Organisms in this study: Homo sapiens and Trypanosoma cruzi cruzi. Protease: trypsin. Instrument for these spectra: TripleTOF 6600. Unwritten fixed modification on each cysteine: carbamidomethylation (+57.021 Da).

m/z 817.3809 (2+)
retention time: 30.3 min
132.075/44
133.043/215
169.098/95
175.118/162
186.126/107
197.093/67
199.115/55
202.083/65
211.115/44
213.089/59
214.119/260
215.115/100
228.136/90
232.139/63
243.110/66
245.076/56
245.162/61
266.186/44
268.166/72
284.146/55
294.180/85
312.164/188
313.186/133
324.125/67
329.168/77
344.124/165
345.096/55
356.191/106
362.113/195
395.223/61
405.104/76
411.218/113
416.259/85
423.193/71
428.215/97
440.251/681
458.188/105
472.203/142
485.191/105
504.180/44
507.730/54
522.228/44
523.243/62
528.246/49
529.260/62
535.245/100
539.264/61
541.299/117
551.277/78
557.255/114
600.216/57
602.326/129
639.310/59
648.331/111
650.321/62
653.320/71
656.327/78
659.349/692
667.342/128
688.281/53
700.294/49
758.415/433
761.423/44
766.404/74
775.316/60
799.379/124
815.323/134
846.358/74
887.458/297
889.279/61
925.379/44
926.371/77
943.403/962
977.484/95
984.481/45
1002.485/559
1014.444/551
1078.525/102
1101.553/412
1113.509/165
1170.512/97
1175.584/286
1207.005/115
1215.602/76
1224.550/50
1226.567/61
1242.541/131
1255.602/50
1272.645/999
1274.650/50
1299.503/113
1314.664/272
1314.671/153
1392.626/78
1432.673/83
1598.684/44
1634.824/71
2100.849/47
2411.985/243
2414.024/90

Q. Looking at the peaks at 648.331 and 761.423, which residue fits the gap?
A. The gap equals 113.092 and corresponds to leucine or isoleucine (L/I), which has a residue mass of 113.084.

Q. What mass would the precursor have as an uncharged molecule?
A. It comes to 1632.747 Da, via (m/z − 1.00728) × 2.

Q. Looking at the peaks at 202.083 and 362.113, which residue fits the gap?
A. Taking the difference yields 160.030, in agreement with cysteine (C) with carbamidomethylation, residue mass 160.031.

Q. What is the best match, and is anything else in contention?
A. NSCPPTSELLGTSDR (99%)

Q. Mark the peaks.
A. 133.043 imm(C(cam)) | 175.118 y(1) | 202.083 b(2) | 362.113 b(3) | 535.245 y(5) | 648.331 y(6) | 761.423 y(7) | 977.484 y(9) | 1078.525 y(10) | 1175.584 y(11) | 1255.602 y(12)-NH3 | 1272.645 y(12) | 1432.673 y(13)

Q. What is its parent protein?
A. Glutathione peroxidase 3 (GPX3, P22352, Homo sapiens), residues 154 to 168.

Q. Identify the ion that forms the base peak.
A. The peak at m/z 1272.645 comes from y(12), that is, the last 12 residues (PPTSELLGTSDR), charge 1+.